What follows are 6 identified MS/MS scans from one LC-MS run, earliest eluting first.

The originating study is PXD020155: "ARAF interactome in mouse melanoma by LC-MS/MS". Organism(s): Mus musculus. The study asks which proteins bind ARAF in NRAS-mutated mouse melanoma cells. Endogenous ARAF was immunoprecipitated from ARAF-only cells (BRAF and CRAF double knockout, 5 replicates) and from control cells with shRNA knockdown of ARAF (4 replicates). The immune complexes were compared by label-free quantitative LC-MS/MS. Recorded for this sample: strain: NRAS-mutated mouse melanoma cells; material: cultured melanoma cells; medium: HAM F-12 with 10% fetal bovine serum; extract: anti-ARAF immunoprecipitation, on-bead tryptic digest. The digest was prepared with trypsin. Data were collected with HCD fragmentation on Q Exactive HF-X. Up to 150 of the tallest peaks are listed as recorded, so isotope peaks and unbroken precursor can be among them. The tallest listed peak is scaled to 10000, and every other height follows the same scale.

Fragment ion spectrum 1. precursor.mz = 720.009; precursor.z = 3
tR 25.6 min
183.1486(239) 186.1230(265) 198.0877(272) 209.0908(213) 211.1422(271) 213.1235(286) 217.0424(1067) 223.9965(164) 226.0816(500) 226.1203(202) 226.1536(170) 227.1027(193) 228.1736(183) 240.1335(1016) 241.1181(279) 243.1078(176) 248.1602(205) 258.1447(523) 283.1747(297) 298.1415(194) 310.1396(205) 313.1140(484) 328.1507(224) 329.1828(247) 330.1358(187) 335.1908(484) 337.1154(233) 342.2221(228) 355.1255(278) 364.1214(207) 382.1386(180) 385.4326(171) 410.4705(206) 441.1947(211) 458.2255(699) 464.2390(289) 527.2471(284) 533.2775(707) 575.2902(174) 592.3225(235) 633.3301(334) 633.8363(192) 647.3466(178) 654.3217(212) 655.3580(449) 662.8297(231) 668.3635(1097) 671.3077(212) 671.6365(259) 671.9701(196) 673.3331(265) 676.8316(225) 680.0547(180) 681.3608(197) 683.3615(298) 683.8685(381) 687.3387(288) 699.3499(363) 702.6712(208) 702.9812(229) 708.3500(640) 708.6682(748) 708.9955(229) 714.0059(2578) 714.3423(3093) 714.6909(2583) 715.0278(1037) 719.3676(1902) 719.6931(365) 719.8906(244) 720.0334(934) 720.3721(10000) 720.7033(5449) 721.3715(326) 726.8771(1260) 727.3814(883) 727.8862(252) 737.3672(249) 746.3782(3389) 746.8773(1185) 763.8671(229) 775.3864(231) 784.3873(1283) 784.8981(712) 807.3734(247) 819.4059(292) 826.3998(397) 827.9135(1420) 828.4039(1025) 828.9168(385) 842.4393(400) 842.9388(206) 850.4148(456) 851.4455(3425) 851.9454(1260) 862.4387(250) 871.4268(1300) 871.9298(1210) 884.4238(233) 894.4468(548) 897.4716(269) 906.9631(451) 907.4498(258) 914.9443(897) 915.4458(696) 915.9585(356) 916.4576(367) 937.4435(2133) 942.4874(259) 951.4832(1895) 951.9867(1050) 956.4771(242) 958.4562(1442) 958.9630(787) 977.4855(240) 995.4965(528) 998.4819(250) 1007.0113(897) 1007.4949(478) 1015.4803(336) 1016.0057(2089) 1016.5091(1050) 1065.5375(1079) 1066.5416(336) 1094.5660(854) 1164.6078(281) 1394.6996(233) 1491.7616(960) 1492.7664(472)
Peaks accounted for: [(681.36, "y5"), (683.36, "y12^2"), (726.88, "y13^2"), (784.39, "y14^2"), (827.91, "y15^2"), (871.43, "y16^2"), (914.94, "y17^2"), (958.46, "y18^2"), (1015.48, "y19^2"), (243.11, "b2"), (330.14, "b3"), (775.39, "y14-18^2"), (819.41, "y15-17^2"), (862.44, "y16-18^2"), (226.08, "b2-17"), (313.11, "b3-17"), (714.01, "prec-18^3"), (240.13, "int(GSI-18)"), (258.14, "int(GSI)"), (683.87, "y12^2 M+1"), (714.34, "prec-18^3 M+1"), (727.38, "y13^2 M+1"), (727.89, "y13^2 M+2"), (871.93, "y16^2 M+1"), (915.45, "y17^2 M+1"), (958.96, "y18^2 M+1")]
Top candidate: QNSSSSDSGGSIVRDSQRYK
Certainty: good, 90%
Competing matches: none in contention
Mods: none | Formula: C85H140N30O36 | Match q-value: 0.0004

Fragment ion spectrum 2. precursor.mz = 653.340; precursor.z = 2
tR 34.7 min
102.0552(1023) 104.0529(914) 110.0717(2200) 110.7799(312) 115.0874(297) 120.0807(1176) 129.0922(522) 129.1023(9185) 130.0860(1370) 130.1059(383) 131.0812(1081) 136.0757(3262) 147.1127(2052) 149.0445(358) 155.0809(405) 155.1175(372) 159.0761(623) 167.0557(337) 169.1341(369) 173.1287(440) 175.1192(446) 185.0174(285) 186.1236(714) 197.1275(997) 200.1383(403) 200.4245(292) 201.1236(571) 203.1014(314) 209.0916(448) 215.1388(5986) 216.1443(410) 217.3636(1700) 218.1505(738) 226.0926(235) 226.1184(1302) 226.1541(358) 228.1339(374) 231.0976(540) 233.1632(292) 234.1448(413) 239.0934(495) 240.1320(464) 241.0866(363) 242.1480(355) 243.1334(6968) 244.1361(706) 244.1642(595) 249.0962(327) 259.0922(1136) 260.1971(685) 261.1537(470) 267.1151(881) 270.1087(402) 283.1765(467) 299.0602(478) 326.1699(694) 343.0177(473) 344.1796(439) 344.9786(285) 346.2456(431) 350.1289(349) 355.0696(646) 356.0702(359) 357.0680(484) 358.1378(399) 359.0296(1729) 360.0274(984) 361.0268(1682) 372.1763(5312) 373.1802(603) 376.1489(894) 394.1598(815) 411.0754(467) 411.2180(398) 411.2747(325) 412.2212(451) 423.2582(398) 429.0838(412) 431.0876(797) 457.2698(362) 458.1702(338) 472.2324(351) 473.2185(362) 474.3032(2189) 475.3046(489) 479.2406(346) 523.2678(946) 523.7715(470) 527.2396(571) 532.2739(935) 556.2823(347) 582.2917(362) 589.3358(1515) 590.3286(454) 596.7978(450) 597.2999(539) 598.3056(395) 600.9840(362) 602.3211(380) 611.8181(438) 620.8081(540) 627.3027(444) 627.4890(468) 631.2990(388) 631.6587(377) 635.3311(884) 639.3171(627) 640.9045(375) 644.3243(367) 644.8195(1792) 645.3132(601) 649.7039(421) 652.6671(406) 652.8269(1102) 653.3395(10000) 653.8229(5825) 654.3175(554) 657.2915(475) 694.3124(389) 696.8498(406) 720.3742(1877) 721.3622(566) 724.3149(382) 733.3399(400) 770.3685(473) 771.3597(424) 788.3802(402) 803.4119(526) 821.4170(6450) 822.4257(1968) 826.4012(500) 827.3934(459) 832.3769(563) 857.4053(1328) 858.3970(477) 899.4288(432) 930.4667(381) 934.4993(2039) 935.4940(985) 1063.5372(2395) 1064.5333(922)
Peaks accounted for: [(147.11, "y1"), (218.15, "y2"), (346.25, "y3"), (474.30, "y5"), (589.34, "y6"), (720.37, "y7"), (821.42, "y8"), (411.22, "y8^2"), (934.50, "y9"), (1063.54, "y10"), (532.27, "y10^2"), (596.80, "y11^2"), (243.13, "b2"), (372.18, "b3"), (832.38, "b7"), (129.10, "y1-18"), (130.09, "y1-17"), (200.14, "y2-18"), (201.12, "y2-17"), (457.27, "y5-17"), (803.41, "y8-18"), (523.27, "y10-18^2"), (215.14, "a2"), (344.18, "a3"), (644.32, "prec-18^2"), (644.82, "prec-17^2"), (653.34, "prec^2"), (231.10, "int(EE-28)"), (259.09, "int(EE)"), (102.06, "imm E"), (104.05, "imm M"), (130.11, "y1-18 M+1"), (216.14, "a2 M+1"), (244.14, "b2 M+1"), (373.18, "b3 M+1"), (475.30, "y5 M+1"), (523.77, "y10-18^2 M+1"), (597.30, "y11^2 M+1"), (822.43, "y8 M+1"), (1064.53, "y10 M+1")]
Top candidate: LEEITMDGAKAK
Certainty: firm, 99%
Competing matches: none in contention
Mods: none | Formula: C55H96N14O20S | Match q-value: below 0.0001

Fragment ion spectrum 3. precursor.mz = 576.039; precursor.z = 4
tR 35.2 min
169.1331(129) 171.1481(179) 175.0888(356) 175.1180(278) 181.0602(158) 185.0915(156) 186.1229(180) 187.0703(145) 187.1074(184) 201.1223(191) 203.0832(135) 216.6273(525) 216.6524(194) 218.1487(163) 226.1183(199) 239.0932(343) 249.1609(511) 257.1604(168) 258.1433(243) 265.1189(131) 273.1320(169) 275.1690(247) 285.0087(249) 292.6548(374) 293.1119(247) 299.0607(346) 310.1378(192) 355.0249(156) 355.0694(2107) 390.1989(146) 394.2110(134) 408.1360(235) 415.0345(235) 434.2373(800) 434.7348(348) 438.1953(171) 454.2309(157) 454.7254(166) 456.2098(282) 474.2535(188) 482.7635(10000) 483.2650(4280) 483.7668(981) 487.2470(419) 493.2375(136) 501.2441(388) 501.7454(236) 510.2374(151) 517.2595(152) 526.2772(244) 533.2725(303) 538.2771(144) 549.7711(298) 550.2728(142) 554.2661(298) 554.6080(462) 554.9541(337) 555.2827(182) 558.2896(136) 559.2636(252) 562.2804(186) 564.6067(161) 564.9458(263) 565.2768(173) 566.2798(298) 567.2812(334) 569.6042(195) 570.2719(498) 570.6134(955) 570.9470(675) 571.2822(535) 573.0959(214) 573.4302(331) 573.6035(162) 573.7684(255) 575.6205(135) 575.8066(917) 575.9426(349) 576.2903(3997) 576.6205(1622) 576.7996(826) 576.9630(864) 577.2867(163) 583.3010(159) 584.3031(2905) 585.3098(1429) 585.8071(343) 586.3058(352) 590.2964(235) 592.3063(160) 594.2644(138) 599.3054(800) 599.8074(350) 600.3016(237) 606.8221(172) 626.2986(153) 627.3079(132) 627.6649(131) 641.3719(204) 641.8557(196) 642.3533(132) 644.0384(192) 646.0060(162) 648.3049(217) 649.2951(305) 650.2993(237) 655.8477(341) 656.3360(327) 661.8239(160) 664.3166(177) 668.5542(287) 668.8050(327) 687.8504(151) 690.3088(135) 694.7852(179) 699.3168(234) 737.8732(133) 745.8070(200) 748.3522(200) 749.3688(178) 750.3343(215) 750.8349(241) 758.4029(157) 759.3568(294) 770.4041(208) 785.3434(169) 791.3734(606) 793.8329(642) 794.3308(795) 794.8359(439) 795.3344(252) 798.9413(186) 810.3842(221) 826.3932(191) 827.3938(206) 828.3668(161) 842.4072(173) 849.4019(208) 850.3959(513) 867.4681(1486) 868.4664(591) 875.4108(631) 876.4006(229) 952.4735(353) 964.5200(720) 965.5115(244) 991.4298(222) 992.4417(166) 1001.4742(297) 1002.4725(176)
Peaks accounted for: [(275.17, "y2"), (390.20, "y3"), (487.25, "y4"), (584.30, "y5"), (292.65, "y5^2"), (828.37, "y7"), (991.43, "y8"), (758.40, "b7"), (1001.47, "b10"), (501.24, "b10^2"), (549.77, "b11^2"), (599.31, "b12^2"), (655.85, "b13^2"), (257.16, "y2-18"), (258.14, "y2-17"), (590.30, "b12-18^2"), (501.75, "b10^2 M+1"), (550.27, "b11^2 M+1"), (585.31, "y5 M+1"), (599.81, "b12^2 M+1"), (992.44, "y8 M+1"), (1002.47, "b10 M+1")]
Top candidate: KTEKEAAGEGPVLYEDPPDQK
Certainty: good, 90%
Competing matches: none in contention
Mods: none | Formula: C100H157N25O37 | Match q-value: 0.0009

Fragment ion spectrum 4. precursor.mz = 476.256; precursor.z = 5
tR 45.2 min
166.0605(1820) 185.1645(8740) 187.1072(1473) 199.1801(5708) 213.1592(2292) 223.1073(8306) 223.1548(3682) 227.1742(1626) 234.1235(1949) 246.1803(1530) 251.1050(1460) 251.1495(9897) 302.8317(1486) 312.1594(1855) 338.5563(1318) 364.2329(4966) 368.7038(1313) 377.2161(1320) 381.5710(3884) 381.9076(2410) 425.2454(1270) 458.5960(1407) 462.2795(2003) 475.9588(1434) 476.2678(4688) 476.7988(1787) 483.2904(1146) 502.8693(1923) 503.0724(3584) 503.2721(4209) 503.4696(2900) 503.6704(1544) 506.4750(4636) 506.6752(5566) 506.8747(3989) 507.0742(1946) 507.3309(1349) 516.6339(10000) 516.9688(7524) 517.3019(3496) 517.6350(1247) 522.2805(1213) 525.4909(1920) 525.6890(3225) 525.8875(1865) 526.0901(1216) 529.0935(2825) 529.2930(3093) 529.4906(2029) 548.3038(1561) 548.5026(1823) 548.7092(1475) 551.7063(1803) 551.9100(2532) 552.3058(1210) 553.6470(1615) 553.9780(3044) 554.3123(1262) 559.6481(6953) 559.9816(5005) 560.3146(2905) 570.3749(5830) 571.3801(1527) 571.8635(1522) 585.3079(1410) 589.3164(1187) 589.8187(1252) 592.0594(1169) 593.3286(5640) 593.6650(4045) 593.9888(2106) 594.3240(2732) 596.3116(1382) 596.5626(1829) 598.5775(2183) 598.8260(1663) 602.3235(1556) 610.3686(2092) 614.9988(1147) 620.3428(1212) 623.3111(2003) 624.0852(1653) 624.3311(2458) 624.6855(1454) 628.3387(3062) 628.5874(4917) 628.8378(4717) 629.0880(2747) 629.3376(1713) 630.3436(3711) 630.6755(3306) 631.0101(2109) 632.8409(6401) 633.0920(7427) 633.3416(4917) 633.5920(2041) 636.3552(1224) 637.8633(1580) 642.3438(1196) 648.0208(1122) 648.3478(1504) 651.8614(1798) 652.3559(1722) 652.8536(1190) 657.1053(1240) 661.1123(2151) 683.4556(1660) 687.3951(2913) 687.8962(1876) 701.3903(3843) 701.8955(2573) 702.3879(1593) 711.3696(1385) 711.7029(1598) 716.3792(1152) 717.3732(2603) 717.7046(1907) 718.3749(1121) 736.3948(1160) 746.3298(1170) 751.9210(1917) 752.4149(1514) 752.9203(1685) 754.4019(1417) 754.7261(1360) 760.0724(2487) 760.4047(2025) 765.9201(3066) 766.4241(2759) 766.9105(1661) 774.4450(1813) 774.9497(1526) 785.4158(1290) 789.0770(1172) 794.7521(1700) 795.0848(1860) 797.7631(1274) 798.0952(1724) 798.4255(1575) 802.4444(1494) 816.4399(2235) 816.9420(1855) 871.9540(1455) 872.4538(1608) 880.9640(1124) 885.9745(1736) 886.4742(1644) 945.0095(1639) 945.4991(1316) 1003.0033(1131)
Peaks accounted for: [(246.18, "y2"), (570.37, "y5"), (683.46, "y6"), (885.97, "y15^2"), (251.11, "b2"), (711.37, "b19^3"), (687.40, "y12-18^2"), (223.11, "a2"), (571.38, "y5 M+1"), (687.90, "y12-18^2 M+1"), (711.70, "b19^3 M+1"), (886.47, "y15^2 M+1")]
Top candidate: SYSVVASEYDKQHSILPARVK
Certainty: good, 90%
Competing matches: none in contention
Mods: none | Formula: C106H169N29O33 | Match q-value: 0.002

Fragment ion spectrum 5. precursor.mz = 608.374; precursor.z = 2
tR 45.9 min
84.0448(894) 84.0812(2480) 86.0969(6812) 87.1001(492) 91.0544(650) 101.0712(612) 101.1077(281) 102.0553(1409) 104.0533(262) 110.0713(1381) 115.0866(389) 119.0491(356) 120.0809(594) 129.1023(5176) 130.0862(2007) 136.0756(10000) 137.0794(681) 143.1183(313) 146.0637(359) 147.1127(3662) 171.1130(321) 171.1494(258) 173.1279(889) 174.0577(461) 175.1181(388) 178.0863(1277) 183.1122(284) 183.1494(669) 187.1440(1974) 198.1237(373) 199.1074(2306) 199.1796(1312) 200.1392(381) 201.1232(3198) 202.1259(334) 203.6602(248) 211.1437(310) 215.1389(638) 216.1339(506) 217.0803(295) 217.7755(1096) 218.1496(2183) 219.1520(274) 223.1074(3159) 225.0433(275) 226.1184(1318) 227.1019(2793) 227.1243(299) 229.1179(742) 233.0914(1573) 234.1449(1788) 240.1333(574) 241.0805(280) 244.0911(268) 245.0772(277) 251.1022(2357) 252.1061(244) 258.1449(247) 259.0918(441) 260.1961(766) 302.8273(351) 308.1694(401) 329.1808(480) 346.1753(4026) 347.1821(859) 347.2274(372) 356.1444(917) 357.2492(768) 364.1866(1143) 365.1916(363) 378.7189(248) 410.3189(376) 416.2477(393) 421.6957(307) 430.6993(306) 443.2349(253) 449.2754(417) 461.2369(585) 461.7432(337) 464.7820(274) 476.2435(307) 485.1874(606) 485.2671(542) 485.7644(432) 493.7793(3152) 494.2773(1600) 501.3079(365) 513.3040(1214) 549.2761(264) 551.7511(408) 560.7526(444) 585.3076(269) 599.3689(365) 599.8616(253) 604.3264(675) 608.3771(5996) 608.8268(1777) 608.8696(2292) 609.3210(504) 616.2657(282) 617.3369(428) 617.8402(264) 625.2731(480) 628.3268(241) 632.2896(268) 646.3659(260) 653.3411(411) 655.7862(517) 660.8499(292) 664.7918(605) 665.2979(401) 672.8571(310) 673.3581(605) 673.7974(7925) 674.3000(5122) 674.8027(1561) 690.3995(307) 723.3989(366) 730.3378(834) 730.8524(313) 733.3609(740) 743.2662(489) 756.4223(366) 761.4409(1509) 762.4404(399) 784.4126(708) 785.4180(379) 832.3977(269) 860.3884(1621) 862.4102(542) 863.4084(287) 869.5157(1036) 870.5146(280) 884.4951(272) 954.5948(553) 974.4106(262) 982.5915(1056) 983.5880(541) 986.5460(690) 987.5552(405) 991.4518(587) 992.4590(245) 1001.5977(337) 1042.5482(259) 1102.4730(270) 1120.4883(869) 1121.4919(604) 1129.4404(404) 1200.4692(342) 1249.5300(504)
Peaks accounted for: [(147.11, "y1"), (234.14, "y2"), (347.23, "y3"), (1001.60, "y9"), (501.31, "y9^2"), (215.14, "b2"), (756.42, "b7"), (378.72, "b7^2"), (869.52, "b8"), (982.59, "b9"), (129.10, "y1-18"), (130.09, "y1-17"), (216.13, "y2-18"), (187.14, "a2"), (599.37, "prec-18^2"), (599.86, "prec-17^2"), (84.04, "imm Q-17"), (84.08, "imm K-17"), (86.10, "imm L/I"), (101.07, "imm Q"), (101.11, "imm K"), (87.10, "imm L/I M+1"), (870.51, "b8 M+1"), (983.59, "b9 M+1")]
Top candidate: TLGQRLSLLSK
Certainty: firm, 99%
Competing matches: none in contention
Mods: none | Formula: C53H98N16O16 | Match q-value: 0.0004
Probable co-eluting peptide: YSLIPEEEEEKEEAK/3 at m/z 608.29, with y2 218.15, b2 251.10, b3 364.19, y5 604.33, y7 862.41, y8 991.45, y9 1120.49, y10 1249.53

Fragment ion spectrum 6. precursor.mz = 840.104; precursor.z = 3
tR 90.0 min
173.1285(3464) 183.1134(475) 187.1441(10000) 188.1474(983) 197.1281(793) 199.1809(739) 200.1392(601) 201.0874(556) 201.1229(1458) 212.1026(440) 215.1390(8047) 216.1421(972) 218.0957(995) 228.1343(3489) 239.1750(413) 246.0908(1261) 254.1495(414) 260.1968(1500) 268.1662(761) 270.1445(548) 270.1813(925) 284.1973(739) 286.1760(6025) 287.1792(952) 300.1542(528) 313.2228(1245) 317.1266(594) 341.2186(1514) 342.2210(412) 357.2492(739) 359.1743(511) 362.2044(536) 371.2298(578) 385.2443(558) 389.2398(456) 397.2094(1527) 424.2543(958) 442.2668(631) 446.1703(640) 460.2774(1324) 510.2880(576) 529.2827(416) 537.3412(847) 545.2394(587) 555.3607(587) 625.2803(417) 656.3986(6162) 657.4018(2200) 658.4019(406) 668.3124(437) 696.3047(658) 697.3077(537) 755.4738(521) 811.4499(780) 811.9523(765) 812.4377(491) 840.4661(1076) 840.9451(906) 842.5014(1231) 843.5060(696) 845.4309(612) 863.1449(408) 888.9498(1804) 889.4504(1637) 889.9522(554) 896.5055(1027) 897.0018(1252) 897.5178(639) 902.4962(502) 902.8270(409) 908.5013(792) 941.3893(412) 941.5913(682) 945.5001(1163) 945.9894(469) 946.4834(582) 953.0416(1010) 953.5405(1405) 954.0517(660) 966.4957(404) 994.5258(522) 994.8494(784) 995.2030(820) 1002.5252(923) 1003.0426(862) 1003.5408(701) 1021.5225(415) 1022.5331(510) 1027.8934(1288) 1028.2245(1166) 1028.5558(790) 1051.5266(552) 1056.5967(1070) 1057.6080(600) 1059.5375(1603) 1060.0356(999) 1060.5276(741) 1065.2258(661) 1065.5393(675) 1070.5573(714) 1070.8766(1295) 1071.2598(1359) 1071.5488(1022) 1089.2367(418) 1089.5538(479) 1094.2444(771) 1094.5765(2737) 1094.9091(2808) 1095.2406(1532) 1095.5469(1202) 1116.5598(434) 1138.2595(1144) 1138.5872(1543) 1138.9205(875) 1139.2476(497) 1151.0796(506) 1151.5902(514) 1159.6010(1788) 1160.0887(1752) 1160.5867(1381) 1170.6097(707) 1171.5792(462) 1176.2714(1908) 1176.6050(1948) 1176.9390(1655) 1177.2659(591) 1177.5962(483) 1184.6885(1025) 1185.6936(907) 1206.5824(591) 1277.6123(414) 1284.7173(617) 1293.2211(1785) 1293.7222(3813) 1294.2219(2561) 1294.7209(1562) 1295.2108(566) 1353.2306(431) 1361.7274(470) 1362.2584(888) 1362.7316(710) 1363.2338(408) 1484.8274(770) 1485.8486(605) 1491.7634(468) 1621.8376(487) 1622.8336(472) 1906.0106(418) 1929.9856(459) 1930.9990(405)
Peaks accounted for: [(362.20, "y4"), (845.43, "y16^2"), (888.95, "y17^2"), (945.50, "y18^2"), (1002.53, "y19^2"), (1059.54, "y20^2"), (1159.60, "y22^2"), (201.12, "b2"), (1022.53, "b19^2"), (1151.08, "b22^2"), (200.14, "y2-18"), (183.11, "b2-18"), (270.14, "b3-18"), (1070.56, "b20-17^2"), (173.13, "a2"), (889.45, "y17^2 M+1"), (889.95, "y17^2 M+2"), (1060.04, "y20^2 M+1"), (1151.59, "b22^2 M+1")]
Top candidate: TVSLNNLSADEVTRAMQNVLSGKA
Certainty: good, 90%
Competing matches: none in contention
Mods: none | Formula: C104H180N32O38S | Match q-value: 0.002